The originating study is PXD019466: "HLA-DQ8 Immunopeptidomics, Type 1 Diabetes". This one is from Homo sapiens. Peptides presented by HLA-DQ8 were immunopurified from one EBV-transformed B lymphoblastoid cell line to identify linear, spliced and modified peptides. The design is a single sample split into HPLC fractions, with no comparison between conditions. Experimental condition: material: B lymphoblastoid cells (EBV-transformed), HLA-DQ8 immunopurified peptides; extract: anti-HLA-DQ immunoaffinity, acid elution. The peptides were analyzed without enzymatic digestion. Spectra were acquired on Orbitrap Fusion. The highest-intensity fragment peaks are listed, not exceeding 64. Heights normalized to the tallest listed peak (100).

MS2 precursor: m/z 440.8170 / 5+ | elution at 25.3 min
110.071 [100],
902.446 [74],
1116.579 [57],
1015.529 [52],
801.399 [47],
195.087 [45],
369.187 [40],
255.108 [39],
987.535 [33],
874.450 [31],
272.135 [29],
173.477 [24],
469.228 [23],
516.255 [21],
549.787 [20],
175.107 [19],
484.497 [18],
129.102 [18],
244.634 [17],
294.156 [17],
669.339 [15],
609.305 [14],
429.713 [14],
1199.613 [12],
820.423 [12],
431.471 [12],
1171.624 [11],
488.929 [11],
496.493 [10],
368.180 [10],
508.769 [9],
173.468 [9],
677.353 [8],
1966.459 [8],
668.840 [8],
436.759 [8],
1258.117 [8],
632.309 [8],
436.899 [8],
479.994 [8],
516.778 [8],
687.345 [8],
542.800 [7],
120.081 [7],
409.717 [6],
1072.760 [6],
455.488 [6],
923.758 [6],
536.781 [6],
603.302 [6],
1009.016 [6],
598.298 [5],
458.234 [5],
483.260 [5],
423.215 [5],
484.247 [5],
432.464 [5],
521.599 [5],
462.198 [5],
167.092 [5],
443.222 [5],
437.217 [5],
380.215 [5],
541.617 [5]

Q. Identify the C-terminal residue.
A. Glycine, G.

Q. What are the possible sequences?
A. DRPFERTITM(+15.99)HKDSTGHVG (confidence 0.99)

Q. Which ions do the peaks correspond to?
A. Imm-H at 110.071, b7 at 902.446, b9 at 1116.579, b8 at 1015.529, b6 at 801.399, GH internal at 195.087, b3 at 369.187, b2-NH3 at 255.108, a8 at 987.535, a7 at 874.450, b2 at 272.135, y9²⁺ at 469.228, b4 at 516.255, b9-H2O²⁺ at 549.787, y2 at 175.107, y3-H2O at 294.156, b10-CH4SO at 1199.613, b10²⁺ at 632.309, Imm-F at 120.081, GH-CO internal at 167.092, precursor-H2O⁵⁺ at 437.217

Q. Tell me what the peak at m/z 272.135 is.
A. Peak m/z 272.135 -> b2: the first 2 residues (DR), charge 1+.

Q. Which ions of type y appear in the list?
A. y2 and y9.

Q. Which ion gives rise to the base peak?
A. Peak m/z 110.071 -> Imm-H: the immonium ion of histidine.

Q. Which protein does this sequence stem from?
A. Syntenin-1 (SDCBP, O00560), residues 192 to 210.